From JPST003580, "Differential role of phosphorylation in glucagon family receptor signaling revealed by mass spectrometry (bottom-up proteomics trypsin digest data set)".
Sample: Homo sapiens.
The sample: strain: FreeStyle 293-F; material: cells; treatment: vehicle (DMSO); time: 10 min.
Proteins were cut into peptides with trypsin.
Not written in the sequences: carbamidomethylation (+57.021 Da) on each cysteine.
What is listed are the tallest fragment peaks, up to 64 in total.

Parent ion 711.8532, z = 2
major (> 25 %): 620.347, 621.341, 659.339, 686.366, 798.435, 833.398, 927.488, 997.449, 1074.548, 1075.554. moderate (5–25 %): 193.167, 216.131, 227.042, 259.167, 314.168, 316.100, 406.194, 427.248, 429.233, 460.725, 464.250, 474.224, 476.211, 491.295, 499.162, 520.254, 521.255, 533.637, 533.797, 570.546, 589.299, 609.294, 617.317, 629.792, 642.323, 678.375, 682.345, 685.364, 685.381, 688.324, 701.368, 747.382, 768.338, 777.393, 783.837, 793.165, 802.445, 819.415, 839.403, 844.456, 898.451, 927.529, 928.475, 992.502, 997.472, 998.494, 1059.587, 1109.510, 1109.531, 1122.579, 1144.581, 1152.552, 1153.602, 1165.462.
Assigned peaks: 833.398 -> y6 | 1109.531 -> y8 +LY | 314.168 -> b3 +ALE | 427.248 -> b4 +L
ID: ALELYEQLCQR
Confidence in the match: 90%
Precursor mass error: -3.8 ppm; Explained intensity: 7%; Cleavages seen: 3 of 10; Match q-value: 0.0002; Protein: Cytoplasmic dynein 2 heavy chain 1 (DYNC2H1, Q8NCM8); Organism: Homo sapiens; Measured neutral mass: 1421.692 Da; Stretches of unproven order: A1-E3, E6-R11